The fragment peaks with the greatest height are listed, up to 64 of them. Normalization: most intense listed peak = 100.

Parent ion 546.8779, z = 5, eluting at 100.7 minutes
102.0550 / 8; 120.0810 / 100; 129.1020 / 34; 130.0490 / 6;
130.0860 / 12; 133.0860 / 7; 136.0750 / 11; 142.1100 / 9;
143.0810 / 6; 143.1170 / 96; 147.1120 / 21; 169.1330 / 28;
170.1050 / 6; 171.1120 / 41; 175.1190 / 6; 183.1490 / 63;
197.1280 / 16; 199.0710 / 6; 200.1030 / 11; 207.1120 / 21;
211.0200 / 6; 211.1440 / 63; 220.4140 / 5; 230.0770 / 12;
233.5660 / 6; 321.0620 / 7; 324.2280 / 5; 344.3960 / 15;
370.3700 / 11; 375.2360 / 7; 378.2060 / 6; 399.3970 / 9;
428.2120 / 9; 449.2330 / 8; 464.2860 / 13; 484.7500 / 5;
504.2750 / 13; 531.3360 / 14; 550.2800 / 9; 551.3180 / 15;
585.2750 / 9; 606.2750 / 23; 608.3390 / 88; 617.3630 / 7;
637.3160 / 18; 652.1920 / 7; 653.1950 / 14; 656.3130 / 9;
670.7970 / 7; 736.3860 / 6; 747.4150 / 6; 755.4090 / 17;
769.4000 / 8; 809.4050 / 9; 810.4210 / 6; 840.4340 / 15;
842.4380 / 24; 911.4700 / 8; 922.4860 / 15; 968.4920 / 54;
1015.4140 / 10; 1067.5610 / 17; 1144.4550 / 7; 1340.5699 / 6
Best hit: TGAFHAAIAAGVPIIPVC[Glutathione]VSTTSNK
Estimated confidence: 0.90
Alternative assignments: nothing close
Mods: glutathionylation on C18
Calculated monoisotopic mass: 2729.3517 Da
Precursor mass error: +0.5 ppm
Explained intensity: 33%
Cleavages seen: 14 of 24
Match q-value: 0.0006
Neutral mass: 2729.353 Da
Residues whose order the peaks leave open: T1-A6, P13-I15, P16-V17, T22-N24
Fragment assignments:
102.0550 / 8 (unknown); 120.0810 / 100 (F immonium); 129.1020 / 34 (y1-H2O); 130.0490 / 6 (unknown);
130.0860 / 12 (y1-NH3); 133.0860 / 7 (unknown); 136.0750 / 11 (unknown); 142.1100 / 9 (unknown);
143.0810 / 6 (unknown); 143.1170 / 96 (unknown); 147.1120 / 21 (y1); 169.1330 / 28 (unknown);
170.1050 / 6 (unknown); 171.1120 / 41 (unknown); 175.1190 / 6 (unknown); 183.1490 / 63 (unknown);
197.1280 / 16 (unknown); 199.0710 / 6 (unknown); 200.1030 / 11 (int AAG); 207.1120 / 21 (unknown);
211.0200 / 6 (unknown); 211.1440 / 63 (unknown); 220.4140 / 5 (unknown); 230.0770 / 12 (unknown);
233.5660 / 6 (unknown); 321.0620 / 7 (unknown); 324.2280 / 5 (int PII); 344.3960 / 15 (unknown);
370.3700 / 11 (unknown); 375.2360 / 7 (unknown); 378.2060 / 6 (unknown); 399.3970 / 9 (unknown);
428.2120 / 9 (unknown); 449.2330 / 8 (y4); 464.2860 / 13 (unknown); 484.7500 / 5 (b11++);
504.2750 / 13 (unknown); 531.3360 / 14 (unknown); 550.2800 / 9 (y5); 551.3180 / 15 (unknown);
585.2750 / 9 (b6); 606.2750 / 23 (unknown); 608.3390 / 88 (unknown); 617.3630 / 7 (unknown);
637.3160 / 18 (y6); 652.1920 / 7 (unknown); 653.1950 / 14 (unknown); 656.3130 / 9 (b7);
670.7970 / 7 (y10++); 736.3860 / 6 (y7); 747.4150 / 6 (unknown); 755.4090 / 17 (unknown);
769.4000 / 8 (b8); 809.4050 / 9 (unknown); 810.4210 / 6 (unknown); 840.4340 / 15 (b9);
842.4380 / 24 (unknown); 911.4700 / 8 (b10); 922.4860 / 15 (unknown); 968.4920 / 54 (b11);
1015.4140 / 10 (unknown); 1067.5610 / 17 (b12); 1144.4550 / 7 (y8); 1340.5699 / 6 (y10)

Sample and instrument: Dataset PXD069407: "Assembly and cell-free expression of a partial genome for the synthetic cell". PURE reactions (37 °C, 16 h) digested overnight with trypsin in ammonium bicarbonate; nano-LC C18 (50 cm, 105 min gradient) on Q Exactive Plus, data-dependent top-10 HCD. The sample: material: cell-free expression reaction (PURE system); time: 16 h at 37 °C; extract: tryptic digest. Peptides were produced with trypsin as the protease.